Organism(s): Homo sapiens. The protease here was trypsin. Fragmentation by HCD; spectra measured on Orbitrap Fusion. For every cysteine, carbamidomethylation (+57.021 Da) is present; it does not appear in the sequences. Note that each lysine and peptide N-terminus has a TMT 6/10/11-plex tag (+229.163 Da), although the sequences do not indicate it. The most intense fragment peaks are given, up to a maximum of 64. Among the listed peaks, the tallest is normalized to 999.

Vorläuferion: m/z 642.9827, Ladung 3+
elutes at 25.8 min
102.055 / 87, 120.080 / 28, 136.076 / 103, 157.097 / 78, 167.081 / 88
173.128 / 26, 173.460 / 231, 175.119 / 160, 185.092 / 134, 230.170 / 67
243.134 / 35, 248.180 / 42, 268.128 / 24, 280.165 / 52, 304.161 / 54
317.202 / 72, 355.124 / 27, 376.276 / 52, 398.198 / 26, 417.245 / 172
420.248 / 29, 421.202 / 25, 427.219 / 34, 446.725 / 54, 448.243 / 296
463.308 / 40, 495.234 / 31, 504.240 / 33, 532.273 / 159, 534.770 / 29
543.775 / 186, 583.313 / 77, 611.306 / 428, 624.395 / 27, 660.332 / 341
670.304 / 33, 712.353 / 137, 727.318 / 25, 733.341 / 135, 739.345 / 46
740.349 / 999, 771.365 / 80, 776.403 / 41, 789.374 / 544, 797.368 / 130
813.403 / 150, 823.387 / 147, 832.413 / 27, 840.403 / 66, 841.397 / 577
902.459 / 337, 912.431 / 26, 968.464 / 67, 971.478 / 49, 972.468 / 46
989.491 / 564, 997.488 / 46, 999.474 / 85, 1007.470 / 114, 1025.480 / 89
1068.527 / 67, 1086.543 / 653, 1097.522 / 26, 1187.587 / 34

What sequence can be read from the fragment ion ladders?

The precursor's neutral mass is 1925.926 Da, given m/z 642.9827 and charge 3+.

y series, C-terminal residue first, counted from water plus a proton (19.018):
y1 175.119: +156.101 = R
y2 304.161: +129.042 = E
y3 417.245: +113.084 = L/I
y4 532.273: +115.028 = D
y5 660.332: +128.059 = Q
y6 789.374: +129.042 = E
y7 902.459: +113.085 = L/I
y8 989.491: +87.032 = S
y9 1086.543: +97.052 = P
y10 1187.587: +101.044 = T
Delta mass, final y ion to intact peptide (MH+): 739.35 = a gap, left open

b ladder (N-terminus first), start = proton (1.007):
b1 317.202: +316.195 = S with the terminal +229.16
b2 448.243: +131.041 = M
b3 611.306: +163.063 = Y
b4 740.349: +129.043 = E
b5 841.397: +101.048 = T
b7 1025.480: +184.083 = possibly P + S

The peptide matched here is SMYETPSLEQDLER; its mass is calculated as 1925.924 Da. Telling L from I takes more than these masses.

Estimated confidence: firm
Explained peaks:
740.35,b4+
1086.54,y9+
841.40,b5+
989.49,y8+
789.37,y6+
611.31,b3+
660.33,y5+
902.46,y7+
448.24,b2+
543.78,y9++
417.25,y3+
175.12,y1+
532.27,y4+
813.40,a5+
823.39,b5-H2O+
712.35,a4+
185.09,internal PS
1007.47,b7-H2O+
136.08,immonium Y
1025.48,b7+
167.08,internal PS-H2O
102.06,immonium E
771.37,y6-H2O+
157.10,internal PS-CO
583.31,a3+
317.20,b1+
230.17,intact tag
1068.53,y9-H2O+
304.16,y2+
971.48,y8-H2O+
972.47,y8-NH3+
997.49,a7+
243.13,internal LE
1187.59,y10+
427.22,internal PSLE
670.30,internal PSLEQD
534.77,y9-H2O++
420.25,a2+